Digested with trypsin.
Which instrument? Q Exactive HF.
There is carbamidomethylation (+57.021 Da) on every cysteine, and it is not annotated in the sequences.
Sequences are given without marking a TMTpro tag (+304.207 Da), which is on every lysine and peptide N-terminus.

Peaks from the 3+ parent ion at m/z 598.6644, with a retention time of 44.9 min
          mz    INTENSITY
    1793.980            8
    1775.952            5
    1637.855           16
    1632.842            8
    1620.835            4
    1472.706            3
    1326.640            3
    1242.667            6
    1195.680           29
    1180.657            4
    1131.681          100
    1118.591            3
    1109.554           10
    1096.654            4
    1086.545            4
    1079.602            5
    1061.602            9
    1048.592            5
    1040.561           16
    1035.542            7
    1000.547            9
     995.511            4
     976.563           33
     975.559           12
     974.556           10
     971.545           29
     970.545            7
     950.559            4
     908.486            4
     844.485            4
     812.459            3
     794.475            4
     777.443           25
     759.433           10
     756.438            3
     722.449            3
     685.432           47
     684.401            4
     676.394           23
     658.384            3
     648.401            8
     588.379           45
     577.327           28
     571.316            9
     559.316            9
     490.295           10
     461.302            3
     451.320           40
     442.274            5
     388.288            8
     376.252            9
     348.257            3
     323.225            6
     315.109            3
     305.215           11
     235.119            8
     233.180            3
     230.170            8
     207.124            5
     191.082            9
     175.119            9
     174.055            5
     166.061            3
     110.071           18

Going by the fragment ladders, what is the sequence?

Precursor m/z = 598.6644, charge = 3+, neutral mass = 1792.971 Da.

Take water plus a proton (19.018) as the start and read the y series from the C-terminus:
y1 451.320: +432.302 = K(+304.21)
y2 588.379: +137.059 = H
y3 685.432: +97.053 = P
y(n) 1118.591: +433.159 = a gap of unknown composition
Between the last y ion and the whole peptide (MH+): 675.39 = a gap of unknown composition

b series from the N-terminal end, starting value H+ (1.007):
b1 376.252: +375.245 = A with the terminal +304.21
b2 490.295: +114.043 = N
b3 577.327: +87.032 = S
b4 676.394: +99.067 = V
b5 777.443: +101.049 = T
b(n) 995.511: +218.068 = a gap, perhaps A + M(+15.99), or M + S
b(n) 1109.554: +114.043 = N
From the last b ion to the whole peptide (MH+, less water): 666.41 = a gap of unknown composition

What the steps support is ANSVT[gap 218.068]NPHK; they leave the rest open.

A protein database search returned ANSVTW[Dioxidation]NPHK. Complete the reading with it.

W[Dioxidation] weighs 218.069, for the gap of 218.068.
The whole peptide comes to 1792.972 Da, against 1792.971 measured.

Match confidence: 0.90
Annotated peaks: 451.320 y1 | 588.379 y2 | 685.432 y3 | 1118.591 y6 | 376.252 b1 | 490.295 b2 | 577.327 b3 | 676.394 b4 | 777.443 b5 | 995.511 b6 | 1109.554 b7 | 559.316 b3-18 | 658.384 b4-18 | 759.433 b5-18 | 1326.640 b9-17 | 348.257 a1 | 648.401 a4 | 1793.980 parent | 110.071 imm(H) | 305.215 cleaved tag